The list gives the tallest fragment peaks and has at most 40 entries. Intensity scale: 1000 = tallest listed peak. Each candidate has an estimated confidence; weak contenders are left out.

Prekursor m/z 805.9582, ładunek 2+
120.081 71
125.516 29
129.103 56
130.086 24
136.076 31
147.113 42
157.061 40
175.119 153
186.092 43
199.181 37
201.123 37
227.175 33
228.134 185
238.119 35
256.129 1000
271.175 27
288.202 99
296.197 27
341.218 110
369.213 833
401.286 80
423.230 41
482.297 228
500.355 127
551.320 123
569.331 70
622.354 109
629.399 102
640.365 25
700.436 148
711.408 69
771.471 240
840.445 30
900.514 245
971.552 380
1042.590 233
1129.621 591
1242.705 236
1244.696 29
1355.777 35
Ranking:
1) [Formyl]-QVLLSAAEAAEVILR (90%)
Modifications: formylation on the N-terminus; Molecular formula: C71H123N19O23; Theoretical neutral mass: 1609.9039 Da; Mass error: -1.3 ppm; Intensity explained: 93%; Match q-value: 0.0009; From protein: T-complex protein 1 subunit beta (CCT2, P78371); Residues whose order the peaks leave open: none
Annotated peaks:
157.06 b1
175.12 y1
199.18 internal LL-28
201.12 internal LS
227.18 internal LL
228.13 a2
238.12 b2-18
256.13 b2
271.18 y2-17
288.20 y2
341.22 a3
369.21 b3
401.29 y3
482.30 b4
500.36 y4
551.32 b5-18
569.33 b5
622.35 b6-18
629.40 y5
640.37 b6
700.44 y6
711.41 b7
771.47 y7
840.45 b8
900.51 y8
971.55 y9
1042.59 y10
1129.62 y11
1242.71 y12

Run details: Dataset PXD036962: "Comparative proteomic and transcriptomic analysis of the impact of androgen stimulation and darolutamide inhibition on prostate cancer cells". Sampled organism(s): Homo sapiens. Conditions of this sample: strain: VCaP; material: prostate cancer cell line. Cleavage enzyme: trypsin. Note that the data were acquired on Q Exactive Plus with HCD fragmentation.